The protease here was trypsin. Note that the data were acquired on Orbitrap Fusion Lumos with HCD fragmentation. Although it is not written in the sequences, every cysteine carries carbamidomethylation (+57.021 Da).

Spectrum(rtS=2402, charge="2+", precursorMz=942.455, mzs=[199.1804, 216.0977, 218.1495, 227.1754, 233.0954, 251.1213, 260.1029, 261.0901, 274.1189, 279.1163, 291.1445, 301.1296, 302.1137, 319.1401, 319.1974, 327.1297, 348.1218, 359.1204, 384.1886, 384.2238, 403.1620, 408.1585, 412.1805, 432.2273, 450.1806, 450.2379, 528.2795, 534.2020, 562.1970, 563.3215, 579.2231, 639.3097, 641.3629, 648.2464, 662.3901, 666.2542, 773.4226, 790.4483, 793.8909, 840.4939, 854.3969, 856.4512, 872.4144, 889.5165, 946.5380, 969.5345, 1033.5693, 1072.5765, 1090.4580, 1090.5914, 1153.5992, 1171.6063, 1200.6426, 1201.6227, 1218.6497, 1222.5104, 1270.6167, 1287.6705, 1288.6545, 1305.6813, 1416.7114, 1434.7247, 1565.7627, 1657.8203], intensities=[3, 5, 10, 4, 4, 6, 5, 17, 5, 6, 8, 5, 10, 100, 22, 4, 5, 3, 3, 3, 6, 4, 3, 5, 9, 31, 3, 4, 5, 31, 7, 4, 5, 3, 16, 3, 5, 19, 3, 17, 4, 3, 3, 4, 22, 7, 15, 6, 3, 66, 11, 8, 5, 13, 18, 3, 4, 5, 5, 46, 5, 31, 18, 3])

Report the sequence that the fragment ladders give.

The precursor ion at m/z 942.455 carries charge 2+, so its neutral mass is 1882.895 Da.

Reading the y ions from the C-terminus, with water plus a proton (19.018) as the start:
y2 218.1495: +199.1317 = tentatively A + K, order unknown
y3 319.1974: +101.0479 = T
y4 450.2379: +131.0405 = M
y5 563.3215: +113.0836 = L/I
y6 662.3901: +99.0686 = V
y7 790.4483: +128.0582 = Q
y8 889.5165: +99.0682 = V
y9 946.5380: +57.0215 = G
y10 1033.5693: +87.0313 = S
y11 1090.5914: +57.0221 = G
y12 1218.6497: +128.0583 = Q
y13 1305.6813: +87.0316 = S
y14 1434.7247: +129.0434 = E
y15 1565.7627: +131.0380 = M
Interval from the last y ion to the full peptide (MH+): 318.14 = a gap that this step does not resolve

The b ladder begins at 1.007 (a proton) and is read from the N-terminus:
b 319.1401: +318.1328 = a gap that this step does not resolve
b 450.1806: +131.0405 = M
b 579.2231: +129.0425 = E
b 666.2542: +87.0311 = S
b 1222.5104: +556.2562 = a gap that this step does not resolve

Together the steps give [318.1328 Da]MESQGSGVQVLMT[199.1317 Da], with each open stretch written as its mass. Mass does not tell L from I, so L stands for either.

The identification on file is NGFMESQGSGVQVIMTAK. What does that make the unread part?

The gap of 318.1328 is NGF, calculated 318.133.
The gap of 199.1317 is AK, calculated 199.132.
Calculated mass 1882.892 Da; observed 1882.895 Da.

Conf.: very high
Interpreted peaks:
ion	m/z
int. SQ	216.0977
y2	218.1495
int. MT	233.0954
int. FM-28	251.1213
int. ME	261.0901
int. FM	279.1163
a3	291.1445
b3-18	301.1296
b3-17	302.1137
b3	319.1401
y3	319.1974
int. MES	348.1218
int. GVQV	384.2238
int. FME	408.1585
y4-18	432.2273
b4	450.1806
y4	450.2379
b5-17	562.1970
y5	563.3215
b5	579.2231
b6-18	648.2464
y6	662.3901
b6	666.2542
y7-17	773.4226
y7	790.4483
y8	889.5165
y9	946.5380
y10	1033.5693
y11-18	1072.5765
y11	1090.5914
y12-18	1200.6426
y12-17	1201.6227
y12	1218.6497
b12	1222.5104
y13-18	1287.6705
y13-17	1288.6545
y13	1305.6813
y14-18	1416.7114
y14	1434.7247
y15	1565.7627